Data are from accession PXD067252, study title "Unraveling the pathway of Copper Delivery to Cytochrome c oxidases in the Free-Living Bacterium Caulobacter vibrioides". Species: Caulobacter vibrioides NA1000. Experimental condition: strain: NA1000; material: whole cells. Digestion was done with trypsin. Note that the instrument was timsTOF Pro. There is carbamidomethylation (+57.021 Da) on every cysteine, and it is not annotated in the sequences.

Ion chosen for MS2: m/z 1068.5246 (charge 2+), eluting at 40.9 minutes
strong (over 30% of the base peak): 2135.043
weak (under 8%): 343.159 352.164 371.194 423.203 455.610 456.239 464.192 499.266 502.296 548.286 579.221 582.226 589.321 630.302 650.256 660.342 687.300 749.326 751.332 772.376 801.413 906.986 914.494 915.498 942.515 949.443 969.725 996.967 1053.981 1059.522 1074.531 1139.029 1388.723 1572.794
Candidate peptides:
1. YYHDAVSLILCEPLSAER (prob. 0.90)
Elemental formula: C95H146N24O30S | Theoretical neutral mass: 2135.0357 Da | Mass error: -0.5 ppm | Intensity explained: 16% | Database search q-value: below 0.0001 | Source protein: FkbM methyltransferase family protein (CCNA_01165, A0A0H3C7G3) | Position in protein: 469-486 | Species: Caulobacter vibrioides | Neutral mass: 2135.035 Da | Stretches of unproven order: Y1-H3, S7-L8, L10-C11, E12-R18
Assignments:
b(3): 464.192
b(4): 579.221
b(5): 650.256
b(6): 749.326
y(7): 801.413
b(8): 949.443
precursor-18^2: 1059.522
y(9): 1074.531